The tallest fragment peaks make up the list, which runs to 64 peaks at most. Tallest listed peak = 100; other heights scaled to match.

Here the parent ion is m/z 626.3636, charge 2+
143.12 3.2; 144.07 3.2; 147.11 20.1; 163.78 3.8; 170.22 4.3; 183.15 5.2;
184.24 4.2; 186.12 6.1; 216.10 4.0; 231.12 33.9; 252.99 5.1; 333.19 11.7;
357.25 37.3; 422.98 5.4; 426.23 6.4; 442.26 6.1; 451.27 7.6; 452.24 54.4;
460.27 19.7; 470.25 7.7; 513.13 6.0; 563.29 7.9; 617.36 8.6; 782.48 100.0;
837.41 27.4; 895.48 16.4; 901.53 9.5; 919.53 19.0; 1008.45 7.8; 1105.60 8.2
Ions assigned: {"y1": 147.11, "internal GK": 186.12, "b3": 333.19, "y3": 357.25, "internal PVTGA": 426.23, "y9-18^2": 451.27, "b4-18": 452.24, "y9^2": 460.27, "b4": 470.25, "precursor-18^2": 617.36, "y8": 782.48, "b9": 895.48, "y9-18": 901.53, "y9": 919.53, "b11": 1105.60}
Shortlist:
- FGKHPVTGAPLK, probability 90%
Mods: none | Elemental formula: C59H94N16O14 | Calculated monoisotopic mass: 1250.7135 Da | Precursor error: -0.7 ppm | Explained intensity: 72% | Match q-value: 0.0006 | Residues whose order the peaks leave open: F1-K3, P5-A9, P10-L11

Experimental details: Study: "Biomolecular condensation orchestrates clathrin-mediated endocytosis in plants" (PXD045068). The sample was prepared from Arabidopsis thaliana. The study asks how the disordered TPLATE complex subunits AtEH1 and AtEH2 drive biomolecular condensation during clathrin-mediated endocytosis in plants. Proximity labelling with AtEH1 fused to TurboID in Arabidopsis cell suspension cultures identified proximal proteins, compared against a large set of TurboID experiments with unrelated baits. The sample: strain: PSB-D; material: cell suspension culture. enzyme=trypsin. Instrument used: Q Exactive.